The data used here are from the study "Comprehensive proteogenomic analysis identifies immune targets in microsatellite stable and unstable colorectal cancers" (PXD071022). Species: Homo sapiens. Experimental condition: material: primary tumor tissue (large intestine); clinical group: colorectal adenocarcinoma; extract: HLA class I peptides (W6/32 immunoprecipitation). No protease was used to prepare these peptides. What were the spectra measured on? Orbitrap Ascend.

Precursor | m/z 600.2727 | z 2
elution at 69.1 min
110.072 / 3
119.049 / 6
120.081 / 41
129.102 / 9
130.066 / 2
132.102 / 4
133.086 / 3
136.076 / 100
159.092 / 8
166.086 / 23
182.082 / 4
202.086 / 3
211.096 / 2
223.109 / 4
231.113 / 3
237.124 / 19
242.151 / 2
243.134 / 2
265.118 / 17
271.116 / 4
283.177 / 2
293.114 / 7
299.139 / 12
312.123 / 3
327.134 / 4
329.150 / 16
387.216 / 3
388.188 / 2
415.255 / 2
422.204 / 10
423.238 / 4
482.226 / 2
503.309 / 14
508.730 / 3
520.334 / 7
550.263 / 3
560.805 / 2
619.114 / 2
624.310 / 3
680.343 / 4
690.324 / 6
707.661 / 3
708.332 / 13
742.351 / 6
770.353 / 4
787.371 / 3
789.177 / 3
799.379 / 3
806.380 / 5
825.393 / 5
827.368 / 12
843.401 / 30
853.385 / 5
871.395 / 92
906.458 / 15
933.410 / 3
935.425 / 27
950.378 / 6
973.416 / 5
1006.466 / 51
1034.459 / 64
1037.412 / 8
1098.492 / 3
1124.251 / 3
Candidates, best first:
1. TYERGTYYF [0.99]
Molecular formula: C57H74N12O17
Monoisotopic mass: 1198.5295 Da
Mass error: +1.1 ppm
Matched intensity: 73%
Bonds covered: 7 of 8
Protein match: CCR4-NOT transcription complex subunit 2 (CNOT2, Q9NZN8)
Organism: Homo sapiens
Precursor neutral mass: 1198.531 Da
Stretches of unproven order: G5-T6
Labelled peaks:
mz,ion
136.076,Imm-Y
871.395,b7
1034.459,b8
1006.466,a8
120.081,Imm-F
843.401,a7
935.425,y7
166.086,y1
237.124,a2
265.118,b2
329.150,y2
708.332,b6
299.139,YY-CO internal
293.114,YE internal
690.324,b6-H2O
853.385,b7-H2O
806.380,y6
327.134,YY internal
1098.492,y8
550.263,b4
508.730,b8-H2O^2